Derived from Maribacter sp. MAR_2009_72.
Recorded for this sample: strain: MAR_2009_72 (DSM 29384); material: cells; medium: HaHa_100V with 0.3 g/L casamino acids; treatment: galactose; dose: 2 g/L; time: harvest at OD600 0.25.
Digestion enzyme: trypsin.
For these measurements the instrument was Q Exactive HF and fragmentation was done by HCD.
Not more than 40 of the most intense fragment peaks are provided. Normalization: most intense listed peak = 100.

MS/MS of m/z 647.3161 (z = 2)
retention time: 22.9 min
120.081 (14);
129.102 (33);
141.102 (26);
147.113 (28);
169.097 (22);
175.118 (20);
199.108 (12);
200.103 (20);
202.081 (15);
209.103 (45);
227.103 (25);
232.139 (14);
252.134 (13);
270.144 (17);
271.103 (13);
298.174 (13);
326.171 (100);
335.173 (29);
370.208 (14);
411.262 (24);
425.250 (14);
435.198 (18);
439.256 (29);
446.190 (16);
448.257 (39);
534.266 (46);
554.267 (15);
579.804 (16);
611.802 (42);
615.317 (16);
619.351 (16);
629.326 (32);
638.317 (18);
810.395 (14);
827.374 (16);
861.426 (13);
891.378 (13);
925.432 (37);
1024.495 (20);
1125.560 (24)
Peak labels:
129.10: y1-H2O
141.10: a2
147.11: y1
169.10: b2
252.13: b3-H2O
270.14: b3
298.17: internal PTV
554.27: y10-H2O(2+)
579.80: y11-CH4SO(2+)
611.80: y11(2+)
615.32: precursor-CH4SO(2+)
638.32: precursor-H2O(2+)
810.40: y7
861.43: y8-CH4SO
925.43: y8
1024.50: y9
Proposed sequence: APTVDAM[+15.9949]ESTKK
Confidence: good
PTMs: oxidation on M7
Mass error: -8.2 ppm
Explained intensity: 36%
Neutral mass: 1292.618 Da
Order not fixed by the main ion series: A6-K11